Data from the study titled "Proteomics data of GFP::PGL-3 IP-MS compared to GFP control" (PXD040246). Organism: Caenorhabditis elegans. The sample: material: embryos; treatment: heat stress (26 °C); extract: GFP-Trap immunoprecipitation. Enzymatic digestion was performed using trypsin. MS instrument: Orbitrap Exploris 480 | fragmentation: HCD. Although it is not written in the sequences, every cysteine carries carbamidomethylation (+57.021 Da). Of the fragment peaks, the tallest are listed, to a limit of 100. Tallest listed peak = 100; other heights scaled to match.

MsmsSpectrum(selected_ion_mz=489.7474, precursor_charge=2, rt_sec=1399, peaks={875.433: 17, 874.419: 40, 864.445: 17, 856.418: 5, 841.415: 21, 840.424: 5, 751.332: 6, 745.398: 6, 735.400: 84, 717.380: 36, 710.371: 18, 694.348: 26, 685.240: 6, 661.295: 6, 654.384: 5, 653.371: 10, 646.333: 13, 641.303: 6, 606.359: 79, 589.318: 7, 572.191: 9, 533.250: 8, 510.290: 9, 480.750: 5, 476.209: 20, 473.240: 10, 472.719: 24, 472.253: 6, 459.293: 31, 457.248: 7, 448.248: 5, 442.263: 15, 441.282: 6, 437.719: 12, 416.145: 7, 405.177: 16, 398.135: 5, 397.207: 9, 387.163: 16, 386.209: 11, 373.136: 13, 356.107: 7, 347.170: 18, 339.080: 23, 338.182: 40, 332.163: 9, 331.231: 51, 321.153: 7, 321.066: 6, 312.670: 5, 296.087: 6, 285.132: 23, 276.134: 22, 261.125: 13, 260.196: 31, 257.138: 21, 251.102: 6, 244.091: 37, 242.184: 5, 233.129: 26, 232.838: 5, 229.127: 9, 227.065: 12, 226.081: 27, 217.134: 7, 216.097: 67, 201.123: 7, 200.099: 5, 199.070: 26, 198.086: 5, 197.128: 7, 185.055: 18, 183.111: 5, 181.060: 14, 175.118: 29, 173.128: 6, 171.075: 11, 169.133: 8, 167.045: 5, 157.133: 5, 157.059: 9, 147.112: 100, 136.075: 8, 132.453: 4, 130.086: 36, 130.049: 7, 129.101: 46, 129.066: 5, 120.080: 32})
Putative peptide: NEEFQAIK 99%
Modifications: none; Calculated monoisotopic mass: 977.4818 Da; Bonds covered: 7 of 7; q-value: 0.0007; Taxon: Caenorhabditis elegans; Precursor neutral mass: 977.480 Da
Identified fragments: 147.112 is y1; 260.196 is y2; 331.231 is y3; 459.293 is y4; 606.359 is y5; 735.400 is y6; 864.445 is y7; 244.091 is b2; 373.136 is b3; 129.101 is y1-H2O; 130.086 is y1-NH3; 242.184 is y2-H2O; 441.282 is y4-H2O; 442.263 is y4-NH3; 717.380 is y6-H2O; 226.081 is b2-H2O; 227.065 is b2-NH3; 356.107 is b3-NH3; 216.097 is a2; 276.134 is internal-FQ; 347.170 is internal-FQA; 387.163 is internal-EFQ-H2O; 405.177 is internal-EFQ; 476.209 is internal-EFQA; 120.080 is immonium F